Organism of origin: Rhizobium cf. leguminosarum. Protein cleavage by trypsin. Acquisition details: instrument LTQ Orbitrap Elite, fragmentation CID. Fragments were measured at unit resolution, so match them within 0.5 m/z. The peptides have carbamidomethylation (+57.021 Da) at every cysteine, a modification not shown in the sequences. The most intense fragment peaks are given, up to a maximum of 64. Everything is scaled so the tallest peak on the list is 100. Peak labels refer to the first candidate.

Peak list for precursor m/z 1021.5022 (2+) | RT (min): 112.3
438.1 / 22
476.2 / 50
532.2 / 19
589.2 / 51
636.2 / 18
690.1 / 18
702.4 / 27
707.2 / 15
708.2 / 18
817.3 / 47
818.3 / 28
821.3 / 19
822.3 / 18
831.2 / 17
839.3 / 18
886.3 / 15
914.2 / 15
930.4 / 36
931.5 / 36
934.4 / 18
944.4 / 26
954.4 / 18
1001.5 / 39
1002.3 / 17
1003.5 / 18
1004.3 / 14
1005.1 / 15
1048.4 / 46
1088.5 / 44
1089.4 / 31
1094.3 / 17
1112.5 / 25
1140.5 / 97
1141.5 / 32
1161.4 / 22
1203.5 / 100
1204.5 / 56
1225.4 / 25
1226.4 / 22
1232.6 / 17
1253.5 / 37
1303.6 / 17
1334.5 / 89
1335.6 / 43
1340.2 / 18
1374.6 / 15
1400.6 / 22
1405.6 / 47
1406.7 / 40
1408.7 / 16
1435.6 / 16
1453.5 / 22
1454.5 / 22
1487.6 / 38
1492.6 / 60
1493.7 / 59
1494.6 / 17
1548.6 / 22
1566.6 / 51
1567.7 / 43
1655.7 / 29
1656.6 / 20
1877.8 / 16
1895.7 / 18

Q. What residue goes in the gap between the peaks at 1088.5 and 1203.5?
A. That is a gap of 115.0, so it matches aspartate (D) (residue mass 115.0).

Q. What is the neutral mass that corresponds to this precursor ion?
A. In daltons, 2040.990, from (m/z − 1.00728) × 2.

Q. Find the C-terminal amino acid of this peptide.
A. K (lysine).

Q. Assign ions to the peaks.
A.
476.2 y4
589.2 y5
702.4 y6
817.3 y7
930.4 y8
1001.5 y9
1088.5 y10
1203.5 y11
1334.5 y12
1405.6 y13
1492.6 y14
1655.7 y15
708.2 b7
839.3 b8
954.4 b9
1112.5 b11
1225.4 b12
1453.5 b14
1566.6 b15
1895.7 b18
532.2 b5-H2O
690.1 b7-H2O
821.3 b8-H2O
1094.3 b11-H2O
1435.6 b14-H2O
1548.6 b15-H2O
1877.8 b18-H2O
818.3 y7 M+1
1002.3 y9 M+1
1089.4 y10 M+1
1204.5 y11 M+1
1226.4 b12 M+1
1335.6 y12 M+1
1406.7 y13 M+1
1454.5 b14 M+1
1493.7 y14 M+1
1567.7 b15 M+1
1656.6 y15 M+1

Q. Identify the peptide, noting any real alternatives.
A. VDTAYSAMDSAIDIISEIK
Est. probability: 99%